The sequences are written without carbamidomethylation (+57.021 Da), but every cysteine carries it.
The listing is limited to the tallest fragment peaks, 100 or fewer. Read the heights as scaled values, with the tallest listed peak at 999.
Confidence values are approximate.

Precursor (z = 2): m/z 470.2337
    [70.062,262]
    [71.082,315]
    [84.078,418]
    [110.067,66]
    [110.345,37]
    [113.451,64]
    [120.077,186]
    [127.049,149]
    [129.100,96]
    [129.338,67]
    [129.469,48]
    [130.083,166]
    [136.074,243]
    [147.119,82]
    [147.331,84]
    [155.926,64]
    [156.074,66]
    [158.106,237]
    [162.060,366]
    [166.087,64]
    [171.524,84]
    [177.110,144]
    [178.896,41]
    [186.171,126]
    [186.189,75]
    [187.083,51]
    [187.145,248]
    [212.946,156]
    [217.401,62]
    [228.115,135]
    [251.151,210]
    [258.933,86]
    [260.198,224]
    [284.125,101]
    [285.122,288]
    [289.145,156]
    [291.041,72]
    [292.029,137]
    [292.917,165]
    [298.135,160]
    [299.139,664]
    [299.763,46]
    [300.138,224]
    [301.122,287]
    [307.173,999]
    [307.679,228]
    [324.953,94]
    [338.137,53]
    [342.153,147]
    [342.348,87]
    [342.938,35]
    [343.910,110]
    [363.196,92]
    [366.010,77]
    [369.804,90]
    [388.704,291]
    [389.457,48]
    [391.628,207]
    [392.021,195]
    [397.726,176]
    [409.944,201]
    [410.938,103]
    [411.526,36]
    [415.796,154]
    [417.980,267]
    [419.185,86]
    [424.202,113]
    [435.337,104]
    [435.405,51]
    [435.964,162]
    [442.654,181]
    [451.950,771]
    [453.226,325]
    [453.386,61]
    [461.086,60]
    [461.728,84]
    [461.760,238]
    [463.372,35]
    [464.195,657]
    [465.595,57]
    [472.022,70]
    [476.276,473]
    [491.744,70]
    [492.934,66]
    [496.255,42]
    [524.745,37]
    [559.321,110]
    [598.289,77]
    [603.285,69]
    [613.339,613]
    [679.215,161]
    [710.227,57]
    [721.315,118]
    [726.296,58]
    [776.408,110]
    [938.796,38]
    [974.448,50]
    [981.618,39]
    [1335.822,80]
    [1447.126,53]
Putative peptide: YYHLTSR
Chance of being right: 80%
Marked peaks: immonium Y (136.074); b4++ (289.145); a2+ (299.139); y5++ (307.173); y3+ (363.196); y6++ (388.704); precursor-NH3++ (461.728); b3+ (464.195); y4+ (476.276); y5+ (613.339); y6+ (776.408)

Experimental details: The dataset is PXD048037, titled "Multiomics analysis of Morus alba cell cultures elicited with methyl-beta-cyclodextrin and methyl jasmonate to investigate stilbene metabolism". The biological material was derived from Morus alba. Sample details: material: suspension culture cells; extract: total protein, phenol extraction, tryptic digest. Proteolytic enzyme: trypsin. Precursors were fragmented using CID; instrument: 6550 iFunnel Q-TOF LC/MS.